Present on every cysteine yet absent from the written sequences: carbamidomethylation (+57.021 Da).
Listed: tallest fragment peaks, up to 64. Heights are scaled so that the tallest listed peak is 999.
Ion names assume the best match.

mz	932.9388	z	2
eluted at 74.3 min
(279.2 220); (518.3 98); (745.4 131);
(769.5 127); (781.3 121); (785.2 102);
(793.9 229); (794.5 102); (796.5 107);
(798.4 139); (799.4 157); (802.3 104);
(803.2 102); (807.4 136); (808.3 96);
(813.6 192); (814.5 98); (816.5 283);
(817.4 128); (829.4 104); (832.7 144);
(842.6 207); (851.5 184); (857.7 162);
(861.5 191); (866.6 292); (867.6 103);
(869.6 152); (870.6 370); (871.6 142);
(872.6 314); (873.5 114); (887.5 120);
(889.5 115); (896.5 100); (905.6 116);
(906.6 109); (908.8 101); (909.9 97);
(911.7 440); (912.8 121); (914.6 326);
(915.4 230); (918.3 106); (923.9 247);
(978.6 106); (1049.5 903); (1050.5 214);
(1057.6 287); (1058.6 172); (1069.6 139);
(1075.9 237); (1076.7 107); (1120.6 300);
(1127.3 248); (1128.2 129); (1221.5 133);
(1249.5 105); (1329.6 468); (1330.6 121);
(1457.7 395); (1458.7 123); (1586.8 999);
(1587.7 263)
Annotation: 279.2 [y2 +PY], 796.5 [y6], 1049.5 [y8 +PR], 1120.6 [y9 +A], 1249.5 [y10 +E], 745.4 [b7], 816.5 [b8 +A], 1069.6 [b10 +PR], 1329.6 [b12 +FI], 1457.7 [b13 +Q], 1586.8 [b14 +E], 793.9 [b14++], 842.6 [b15++ +P], 798.4 [b8-H2O], 799.4 [b8-NH3], 923.9 [p-H2O++], 817.4 [b8 M+1], 1050.5 [y8 M+1], 1330.6 [b12 M+1], 1458.7 [b13 M+1], 1587.7 [b14 M+1]
Potential peptides:
* VTDANDEAPRFIQEPY | confident, 99%
PTMs: none
Precursor mass error: -0.5 ppm
Intensity explained: 46%
Bonds covered: 8 of 15
Species: Homo sapiens
Precursor neutral mass: 1863.863 Da
Order not fixed by the main ion series: V1-D6, P9-R10, F11-I12

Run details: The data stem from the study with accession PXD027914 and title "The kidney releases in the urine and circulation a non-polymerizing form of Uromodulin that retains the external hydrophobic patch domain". The sample is from Homo sapiens. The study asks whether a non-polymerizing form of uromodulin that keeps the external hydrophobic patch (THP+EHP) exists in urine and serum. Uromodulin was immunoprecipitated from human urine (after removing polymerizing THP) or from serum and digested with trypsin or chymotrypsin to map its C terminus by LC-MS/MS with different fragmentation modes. Sample conditions: method: Orbitrap Fusion Lumos, chymotrypsin digest, CID. Protease for the digest: chymotrypsin. The spectra were recorded with CID fragmentation. MS2 resolution: low (0.5 m/z tolerance).